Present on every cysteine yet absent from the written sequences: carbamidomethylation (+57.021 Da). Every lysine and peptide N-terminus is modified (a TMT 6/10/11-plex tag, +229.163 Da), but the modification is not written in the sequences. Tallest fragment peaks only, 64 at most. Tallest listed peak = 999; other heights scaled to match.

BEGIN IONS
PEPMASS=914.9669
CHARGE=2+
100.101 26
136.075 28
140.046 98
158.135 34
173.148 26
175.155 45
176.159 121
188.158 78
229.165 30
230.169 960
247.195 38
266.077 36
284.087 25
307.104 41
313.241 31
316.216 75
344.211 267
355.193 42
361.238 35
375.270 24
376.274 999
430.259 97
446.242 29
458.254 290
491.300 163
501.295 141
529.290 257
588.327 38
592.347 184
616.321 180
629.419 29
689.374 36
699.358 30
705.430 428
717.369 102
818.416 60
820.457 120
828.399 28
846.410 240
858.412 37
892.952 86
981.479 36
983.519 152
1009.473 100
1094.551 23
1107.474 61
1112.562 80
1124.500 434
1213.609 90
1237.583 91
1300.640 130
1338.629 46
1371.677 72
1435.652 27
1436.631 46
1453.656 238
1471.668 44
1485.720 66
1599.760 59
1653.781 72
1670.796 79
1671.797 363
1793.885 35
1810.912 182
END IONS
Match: NNASTEYDLTDK 99%
Molecular formula: C72[13C]8H127N17[15N]2O29; From protein: 60S ribosomal protein L3 (NEMVEDRAFT_v1g237519, A7SU78); Organism: Nematostella vectensis; Observed mass: 1827.919 Da; Order not shown by the fragments: none
What each peak is: 136.075 [immonium Y] | 230.169 [cleaved tag] | 316.216 [a1] | 344.211 [b1] | 376.274 [y1] | 430.259 [a2] | 458.254 [b2] | 491.300 [y2] | 501.295 [a3] | 529.290 [b3] | 588.327 [a4] | 592.347 [y3] | 616.321 [b4] | 689.374 [a5] | 699.358 [b5-H2O] | 705.430 [y4] | 717.369 [b5] | 818.416 [a6] | 820.457 [y5] | 828.399 [b6-H2O] | 846.410 [b6] | 981.479 [a7] | 983.519 [y6] | 1009.473 [b7] | 1094.551 [y7-H2O] | 1107.474 [b8-NH3] | 1112.562 [y7] | 1124.500 [b8] | 1213.609 [y8] | 1237.583 [b9] | 1300.640 [y9] | 1338.629 [b10] | 1371.677 [y10] | 1435.652 [b11-H2O] | 1436.631 [b11-NH3] | 1453.656 [b11] | 1485.720 [y11]

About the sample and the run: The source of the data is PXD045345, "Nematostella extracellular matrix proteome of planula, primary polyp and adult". Sample organism: Nematostella vectensis. Recorded for this sample: material: decellularized mesoglea (extracellular matrix). Digestion: trypsin. Run on Q Exactive.